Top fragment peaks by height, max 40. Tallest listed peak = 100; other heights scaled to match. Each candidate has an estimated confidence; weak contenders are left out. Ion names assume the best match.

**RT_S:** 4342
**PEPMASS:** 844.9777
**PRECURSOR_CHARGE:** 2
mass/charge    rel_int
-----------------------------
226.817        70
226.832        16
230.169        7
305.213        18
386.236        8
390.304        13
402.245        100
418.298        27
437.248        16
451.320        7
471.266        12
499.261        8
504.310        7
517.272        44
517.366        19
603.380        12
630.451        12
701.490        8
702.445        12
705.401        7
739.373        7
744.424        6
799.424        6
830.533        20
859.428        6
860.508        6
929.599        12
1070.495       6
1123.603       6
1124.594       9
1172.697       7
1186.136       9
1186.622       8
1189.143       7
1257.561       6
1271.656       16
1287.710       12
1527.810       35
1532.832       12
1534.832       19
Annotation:
y4 402.245
y5 517.272
y8 859.428
y12 1271.656
b1 418.298
b2 517.366
b3 630.451
b4 701.490
b5 830.533
b6 929.599
b8 1172.697
b9 1287.710
a1 390.304
tag ion 305.213
Proposed peptide: (+304.21)-IVLAEVQDN(+0.98)GIGR (near certain, 99%)
Precursor mass error: -1.2 ppm | Share of listed intensity explained: 49% | Bond coverage: 8 of 12 | From protein: Alkyl hydroperoxide reductase C (ahpC, Q6MK92) | Location: 132-144 | Organism: Bdellovibrio bacteriovorus | Precursor neutral mass: 1687.941 Da

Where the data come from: Digestion: trypsin. The data come from Orbitrap Fusion Lumos.